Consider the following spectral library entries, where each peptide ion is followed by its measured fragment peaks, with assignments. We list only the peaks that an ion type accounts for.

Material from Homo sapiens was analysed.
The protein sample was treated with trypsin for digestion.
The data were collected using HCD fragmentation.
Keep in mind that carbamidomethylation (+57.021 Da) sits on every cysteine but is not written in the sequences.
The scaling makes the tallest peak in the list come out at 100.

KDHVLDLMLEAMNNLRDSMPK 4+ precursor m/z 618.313
m/z 110.072: 6 <Imm-H>
m/z 129.103: 26 <y1-H2O>
m/z 130.087: 7 <y1-NH3>
m/z 147.113: 13 <y1>
m/z 201.087: 3 <internal-EA>
m/z 201.124: 9 <internal-LD-CO>
m/z 209.141: 4 <internal-HV-CO>
m/z 215.140: 13 <internal-LE-CO>
m/z 217.137: 16 <internal-LM-CO>
m/z 226.155: 31 <y2-H2O>
m/z 229.119: 8 <internal-LD>
m/z 237.135: 8 <internal-HV>
m/z 243.134: 12 <internal-LE>
m/z 244.131: 6 <b2>
m/z 244.166: 100 <y2>
m/z 245.132: 8 <internal-LM>
m/z 253.094: 6 <internal-DH>
m/z 314.172: 6 <internal-LEA>
m/z 328.187: 3 <internal-VLD>
m/z 345.682: 3 <b6-H2O++>
m/z 346.177: 4 <b6-NH3++>
m/z 352.161: 7 <internal-DHV>
m/z 354.688: 11 <b6++>
m/z 363.178: 5 <b3-H2O>
m/z 381.190: 7 <b3>
m/z 411.230: 17 <b7++>
m/z 462.240: 31 <y4>
m/z 465.247: 8 <internal-DHVL>
m/z 476.751: 10 <b8++>
m/z 480.258: 11 <b4>
m/z 537.772: 8 <y9++>
m/z 565.349: 3 <a5>
m/z 577.265: 4 <y5>
m/z 593.345: 11 <b5>
m/z 603.293: 11 <y10++>
m/z 638.812: 30 <y11++>
m/z 680.376: 3 <a6>
m/z 690.358: 11 <b6-H2O>
m/z 694.328: 8 <y12-H2O++>
m/z 703.333: 29 <y12++>
m/z 708.369: 28 <b6>
m/z 733.366: 5 <y6>
m/z 759.875: 23 <y13++>
m/z 793.460: 5 <a7>
m/z 803.450: 9 <b7-H2O>
m/z 821.454: 35 <b7>
m/z 825.395: 5 <y14++>
m/z 846.449: 4 <y7>
m/z 924.500: 3 <a8>
m/z 952.494: 31 <b8>
m/z 960.496: 6 <y8>
m/z 1057.513: 12 <y9-NH3>
m/z 1065.576: 3 <b9>
m/z 1074.537: 9 <y9>
m/z 1205.587: 4 <y10>
Conf.: confident

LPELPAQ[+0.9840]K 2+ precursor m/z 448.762
m/z 129.103: 9 <y1-H2O>
m/z 130.087: 5 <y1-NH3>
m/z 147.114: 8 <y1>
m/z 169.098: 2 <internal-PA>
m/z 183.150: 7 <a2>
m/z 199.108: 8 <internal-PE-CO>
m/z 211.145: 6 <b2>
m/z 227.103: 14 <internal-PE>
m/z 258.146: 3 <y2-H2O>
m/z 276.155: 5 <y2>
m/z 298.140: 5 <internal-PAQ[+0.9840]>
m/z 340.188: 10 <b3>
m/z 383.216: 3 <y7-H2O++>
m/z 392.218: 100 <y7++>
m/z 411.227: 3 <internal-ELPA>
m/z 426.237: 1 <y4-H2O>
m/z 444.247: 31 <y4>
m/z 557.330: 19 <y5>
m/z 621.363: 1 <b6>
m/z 637.321: 3 <internal-PELPAQ[+0.9840]>
m/z 668.364: 4 <y6-H2O>
m/z 686.374: 23 <y6>
m/z 783.430: 23 <y7>
Conf.: confident